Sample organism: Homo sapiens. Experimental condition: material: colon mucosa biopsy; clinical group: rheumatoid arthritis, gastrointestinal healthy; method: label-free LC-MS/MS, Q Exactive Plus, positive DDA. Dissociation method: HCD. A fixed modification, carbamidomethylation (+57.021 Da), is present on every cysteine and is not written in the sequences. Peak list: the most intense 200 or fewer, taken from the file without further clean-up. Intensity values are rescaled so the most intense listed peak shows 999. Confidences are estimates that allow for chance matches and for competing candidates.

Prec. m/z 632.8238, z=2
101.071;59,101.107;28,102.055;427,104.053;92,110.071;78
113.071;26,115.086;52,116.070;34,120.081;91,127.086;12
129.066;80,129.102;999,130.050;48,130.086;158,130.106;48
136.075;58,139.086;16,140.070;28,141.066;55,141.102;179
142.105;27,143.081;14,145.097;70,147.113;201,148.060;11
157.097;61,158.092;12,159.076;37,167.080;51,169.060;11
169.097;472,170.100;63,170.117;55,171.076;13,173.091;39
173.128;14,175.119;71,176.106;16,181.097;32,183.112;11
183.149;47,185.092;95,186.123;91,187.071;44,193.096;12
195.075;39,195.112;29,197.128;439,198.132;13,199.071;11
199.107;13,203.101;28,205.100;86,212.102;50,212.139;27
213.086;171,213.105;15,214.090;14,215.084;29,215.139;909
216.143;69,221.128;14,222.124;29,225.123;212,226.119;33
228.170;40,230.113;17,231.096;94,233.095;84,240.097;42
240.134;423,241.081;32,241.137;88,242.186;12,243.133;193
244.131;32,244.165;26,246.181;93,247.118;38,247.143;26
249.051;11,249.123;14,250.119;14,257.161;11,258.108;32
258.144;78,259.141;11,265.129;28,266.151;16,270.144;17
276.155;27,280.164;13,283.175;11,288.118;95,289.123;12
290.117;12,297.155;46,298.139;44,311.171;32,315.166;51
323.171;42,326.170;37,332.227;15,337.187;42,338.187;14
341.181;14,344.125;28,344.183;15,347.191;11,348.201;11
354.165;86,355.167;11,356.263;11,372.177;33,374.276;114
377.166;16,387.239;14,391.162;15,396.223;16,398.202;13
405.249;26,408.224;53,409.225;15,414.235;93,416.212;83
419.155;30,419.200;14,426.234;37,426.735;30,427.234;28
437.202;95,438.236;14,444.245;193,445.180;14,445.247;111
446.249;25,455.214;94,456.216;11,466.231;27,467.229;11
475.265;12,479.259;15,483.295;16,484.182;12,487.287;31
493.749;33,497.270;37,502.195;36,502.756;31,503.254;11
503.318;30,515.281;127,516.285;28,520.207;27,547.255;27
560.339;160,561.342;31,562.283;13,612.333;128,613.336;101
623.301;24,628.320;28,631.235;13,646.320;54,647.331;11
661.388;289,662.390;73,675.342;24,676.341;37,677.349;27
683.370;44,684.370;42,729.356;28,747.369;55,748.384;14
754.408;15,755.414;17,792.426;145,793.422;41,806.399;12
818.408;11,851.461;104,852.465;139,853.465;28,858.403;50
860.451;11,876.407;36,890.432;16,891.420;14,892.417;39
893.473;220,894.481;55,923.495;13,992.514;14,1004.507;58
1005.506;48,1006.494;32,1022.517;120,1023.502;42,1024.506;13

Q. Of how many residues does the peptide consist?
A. 11 amino acid residues.

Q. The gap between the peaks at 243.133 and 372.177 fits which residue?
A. They sit 129.044 apart, and that matches glutamate (E) (residue mass 129.043).

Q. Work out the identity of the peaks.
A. {"147.113": "y1", "246.181": "y2", "374.276": "y3", "503.318": "y4", "560.339": "y5", "661.388": "y6", "792.426": "y7", "893.473": "y8", "1022.517": "y9", "243.133": "b2", "372.177": "b3", "129.102": "y1-H2O", "130.086": "y1-NH3", "228.170": "y2-H2O", "356.263": "y3-H2O", "438.236": "y8-H2O 2+", "1004.507": "y9-H2O", "502.756": "y9-H2O 2+", "225.123": "b2-H2O", "354.165": "b3-H2O", "455.214": "b4-H2O", "102.055": "a1", "215.139": "a2", "344.183": "a3", "288.118": "int TGE", "290.117": "int MTG", "297.155": "int GEK-H2O", "315.166": "int GEK", "391.162": "int TMTG", "414.235": "int GEKV", "416.212": "int TGEK", "101.107": "immonium K", "104.053": "immonium M", "130.106": "y1-H2O isotope", "216.143": "a2 isotope", "289.123": "int TGE isotope", "355.167": "b3-H2O isotope", "456.216": "b4-H2O isotope", "503.254": "y9-H2O 2+ isotope", "561.342": "y5 isotope", "662.390": "y6 isotope", "793.422": "y7 isotope", "894.481": "y8 isotope", "1005.506": "y9-H2O isotope"}

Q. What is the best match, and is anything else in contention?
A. ELETMTGEKVK
Conf.: firm, 99%
Looks chimeric with: TAPAAPAAPAPAEK (2+, m/z 631.84): b2 173.091, b3 270.144, y2 276.155, b4 341.181, y3 347.191, y4 444.245, y5 515.281, y6 612.333, y7 683.370, y8 754.408, y9 851.461